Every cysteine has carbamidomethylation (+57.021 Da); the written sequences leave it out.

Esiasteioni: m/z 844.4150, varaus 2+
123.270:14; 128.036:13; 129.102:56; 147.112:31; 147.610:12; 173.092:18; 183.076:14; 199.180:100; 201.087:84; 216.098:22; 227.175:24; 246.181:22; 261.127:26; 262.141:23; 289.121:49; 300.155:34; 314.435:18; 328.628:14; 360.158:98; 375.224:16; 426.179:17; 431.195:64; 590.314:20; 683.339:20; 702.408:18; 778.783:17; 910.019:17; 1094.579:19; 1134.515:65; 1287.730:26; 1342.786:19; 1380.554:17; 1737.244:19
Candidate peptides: {"(fo)-M(ox)LAAYLYEVSQLKD": "probable, 90%"}
Mods: formylation on the N-terminus and oxidation on M1; Share of listed intensity explained: 31%; Cleavages seen: 7 of 13; Protein match: Cytosolic non-specific dipeptidase (CNDP2, Q96KP4); Position in protein: 462-475; Species: Homo sapiens; Precursor neutral mass: 1686.815 Da
What each peak is: y2 +KD = 262.14, y3 +L = 375.22, y5 +SQ = 590.31, y9 = 1094.58, b2 +(fo)-M(ox)L = 289.12, b3 +A = 360.16, b4 +A = 431.20, a2 = 261.13

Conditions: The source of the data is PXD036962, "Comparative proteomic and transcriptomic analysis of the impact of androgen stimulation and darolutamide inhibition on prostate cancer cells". This one is from Homo sapiens. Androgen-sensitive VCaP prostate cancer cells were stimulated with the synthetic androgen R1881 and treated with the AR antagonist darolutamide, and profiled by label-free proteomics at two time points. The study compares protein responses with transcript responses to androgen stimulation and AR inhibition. Sample conditions: strain: VCaP; material: prostate cancer cell line. The peptides result from digestion with trypsin. MS2 spectra: HCD, acquired on Q Exactive Plus.